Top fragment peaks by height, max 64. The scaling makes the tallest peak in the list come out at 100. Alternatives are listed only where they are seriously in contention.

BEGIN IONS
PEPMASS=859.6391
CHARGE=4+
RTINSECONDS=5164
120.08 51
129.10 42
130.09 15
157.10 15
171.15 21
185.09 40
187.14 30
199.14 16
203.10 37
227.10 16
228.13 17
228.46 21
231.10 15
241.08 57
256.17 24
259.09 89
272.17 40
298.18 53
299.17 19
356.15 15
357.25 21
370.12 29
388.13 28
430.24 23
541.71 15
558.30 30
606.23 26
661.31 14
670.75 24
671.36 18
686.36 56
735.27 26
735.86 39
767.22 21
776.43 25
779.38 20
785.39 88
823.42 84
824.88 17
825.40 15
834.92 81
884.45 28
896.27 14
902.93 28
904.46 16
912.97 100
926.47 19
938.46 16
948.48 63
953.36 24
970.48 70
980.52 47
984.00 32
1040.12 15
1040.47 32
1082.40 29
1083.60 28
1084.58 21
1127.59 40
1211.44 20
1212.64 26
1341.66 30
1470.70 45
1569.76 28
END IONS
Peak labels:
272.17  y2
430.24  y4
558.30  y5
686.36  y6
823.42  y7
970.48  y8
1341.66  y11
1470.70  y12
1569.76  y13
785.39  y13 2+
834.92  y14 2+
884.45  y15 2+
912.97  y16 2+
948.48  y17 2+
984.00  y18 2+
203.10  b2
953.36  b8
904.46  y16-NH3 2+
185.09  b2-H2O
298.18  b3-H2O
129.10  int. GV-CO
157.10  int. GV
171.15  int. VV-CO
199.14  int. VV
227.10  int. PE
228.13  int. AGV
231.10  int. EE-CO
241.08  int. EE-H2O
256.17  int. GVV
259.09  int. EE
299.17  int. AAGV
370.12  int. EEE-H2O
388.13  int. EEE
120.08  immonium F
Candidate: TTIPEEEEEEEEAAGVVVEEELFHQQGTPR with an aluminium ion in place of three protons (+23.958 Da) (unlocalised) (prob. 90%)
Source protein: Lamin-B1 (LMNB1, P20700)
Location: 548-577
Organism: Homo sapiens

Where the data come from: The material is from Homo sapiens. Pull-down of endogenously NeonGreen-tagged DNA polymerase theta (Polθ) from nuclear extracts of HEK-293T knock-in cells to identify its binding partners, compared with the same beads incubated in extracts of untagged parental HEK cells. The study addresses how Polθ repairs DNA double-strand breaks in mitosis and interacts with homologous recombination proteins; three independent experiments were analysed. The protein sample was treated with trypsin for digestion. Run on Orbitrap Exploris 480, fragmented with HCD.